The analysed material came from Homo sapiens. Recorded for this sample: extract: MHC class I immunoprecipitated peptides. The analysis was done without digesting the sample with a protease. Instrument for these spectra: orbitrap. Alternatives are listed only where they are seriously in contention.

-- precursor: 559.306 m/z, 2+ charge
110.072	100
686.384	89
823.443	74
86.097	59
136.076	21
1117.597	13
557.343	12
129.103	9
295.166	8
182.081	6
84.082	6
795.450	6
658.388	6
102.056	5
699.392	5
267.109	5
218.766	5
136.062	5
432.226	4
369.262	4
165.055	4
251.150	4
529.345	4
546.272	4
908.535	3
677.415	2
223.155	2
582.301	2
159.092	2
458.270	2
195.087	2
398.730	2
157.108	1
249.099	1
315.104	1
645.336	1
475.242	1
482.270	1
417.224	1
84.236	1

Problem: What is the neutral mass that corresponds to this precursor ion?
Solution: 1116.597 Da, calculated as (m/z − 1.00728) × 2.

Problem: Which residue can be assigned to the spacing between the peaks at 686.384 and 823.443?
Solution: Here the gap is 137.059, a match for histidine (H) with its residue mass of 137.059.

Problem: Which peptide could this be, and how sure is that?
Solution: RSTLVEHIY
Estimated probability: 0.99

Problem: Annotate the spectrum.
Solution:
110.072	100 immonium H
686.384	89 b_6
823.443	74 b_7
86.097	59 immonium L/I
136.076	21 immonium Y
1117.597	13 prec
557.343	12 b_5
129.103	9 n/a
295.166	8 y_2
182.081	6 y_1
84.082	6 n/a
795.450	6 a_7
658.388	6 a_6
102.056	5 immonium E
699.392	5 n/a
267.109	5 int EH
218.766	5 n/a
136.062	5 n/a
432.226	4 y_3
369.262	4 n/a
165.055	4 n/a
251.150	4 int HI
529.345	4 a_5
546.272	4 n/a
908.535	3 n/a
677.415	2 n/a
223.155	2 int HI-CO
582.301	2 n/a
159.092	2 n/a
458.270	2 b_4
195.087	2 n/a
398.730	2 n/a
157.108	1 n/a
249.099	1 int EH-H2O
315.104	1 n/a
645.336	1 n/a
475.242	1 n/a
482.270	1 n/a
417.224	1 n/a
84.236	1 n/a

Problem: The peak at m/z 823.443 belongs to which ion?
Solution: The peak at m/z 823.443 is assigned to b_7, which represents the first 7 residues (RSTLVEH), charge 1+.

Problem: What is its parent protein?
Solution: Zinc finger protein 747 (ZNF747, Q9BV97), residues 193 to 201.

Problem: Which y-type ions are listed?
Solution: y1, y2 and y3.